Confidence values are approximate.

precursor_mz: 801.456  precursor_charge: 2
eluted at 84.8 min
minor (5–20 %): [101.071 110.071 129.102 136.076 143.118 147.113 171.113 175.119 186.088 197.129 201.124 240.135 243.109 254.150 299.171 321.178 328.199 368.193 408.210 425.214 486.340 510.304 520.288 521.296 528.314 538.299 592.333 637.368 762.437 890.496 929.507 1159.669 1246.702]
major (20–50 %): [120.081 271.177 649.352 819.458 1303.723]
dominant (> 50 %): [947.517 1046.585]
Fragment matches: y1 +K = 147.113, y3 +SS = 321.178, y4 +S = 408.210, y5 +L = 521.296, y6 +A = 592.333, y7 +G = 649.352, y8 +I = 762.437, y9 +G = 819.458, y10 +A = 890.496, y11 +G = 947.517, y12 +V = 1046.585, y13 +L = 1159.669, y14 +S = 1246.702, y15 +G = 1303.723, b3 +GAG = 186.088, b4 +L = 299.171, y1-H2O = 129.102, y11-H2O = 929.507, b6-H2O = 425.214, b7-H2O = 538.299, b8-H2O = 637.368, a2 = 101.071, a4 = 271.177, internal GL-CO = 143.118, internal GL = 171.113, internal SL = 201.124
Possible sequences:
  GAGLGSLVGAGIGALSSSK, 90%
Elemental formula: C68H120N20O24 | Monoisotopic mass: 1600.8784 Da | Bonds covered: 15 of 18 | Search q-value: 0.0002 | Precursor neutral mass: 1600.897 Da | Specificity: one end was not made by the enzyme | Order not shown by the fragments: G1-G3

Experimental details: Proteolysis: trypsin. Which fragmentation method? HCD.